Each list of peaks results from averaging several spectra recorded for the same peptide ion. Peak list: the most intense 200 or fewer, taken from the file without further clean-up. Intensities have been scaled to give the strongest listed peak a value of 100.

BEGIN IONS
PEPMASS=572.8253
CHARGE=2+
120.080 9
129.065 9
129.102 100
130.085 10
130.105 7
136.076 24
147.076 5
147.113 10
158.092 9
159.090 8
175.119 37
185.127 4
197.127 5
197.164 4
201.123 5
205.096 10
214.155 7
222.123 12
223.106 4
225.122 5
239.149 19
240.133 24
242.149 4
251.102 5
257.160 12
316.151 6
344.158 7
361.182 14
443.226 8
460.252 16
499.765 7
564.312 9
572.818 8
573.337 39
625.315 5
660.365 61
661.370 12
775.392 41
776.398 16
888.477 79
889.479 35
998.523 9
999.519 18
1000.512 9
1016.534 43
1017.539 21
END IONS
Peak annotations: y1 +R (175.119), y3 +RE (460.252), y5 +SL (660.365), y6 +D (775.392), y7 +L (888.477), y8 +Q (1016.534), b2 +KQ (257.160), y1-NH3 (158.092), y3-NH3 (443.226), y8-H2O (998.523), y8-NH3 (999.519), y8-H2O 2+ (499.765), b2-H2O (239.149), b2-NH3 (240.133), precursor-NH3 2+ (564.312), precursor 2+ (572.818), int(SL) (201.123), int(QL-CO) (214.155), int(QL) (242.149), int(LDS) (316.151), y5 13C (661.370), y6 13C (776.398), y7 13C (889.479), y8-NH3 13C (1000.512), y8 13C (1017.539)
Leading candidate: KQLDSLRER
Estimated confidence: 99%
Alternative assignments: nothing close
Mods: none | Molecular formula: C47H85N17O16 | Calculated monoisotopic mass: 1143.6360 Da | Cleavages seen: 6 of 8 | From protein: N(6)-adenosine-methyltransferase catalytic subunit METTL3 (METTL3, Q86U44) | Residues: 13-21 | Organism: Homo sapiens | Stretches of unproven order: S5-L6, R7-E8

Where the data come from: Source species: Homo sapiens. Peptide fragmentation: HCD.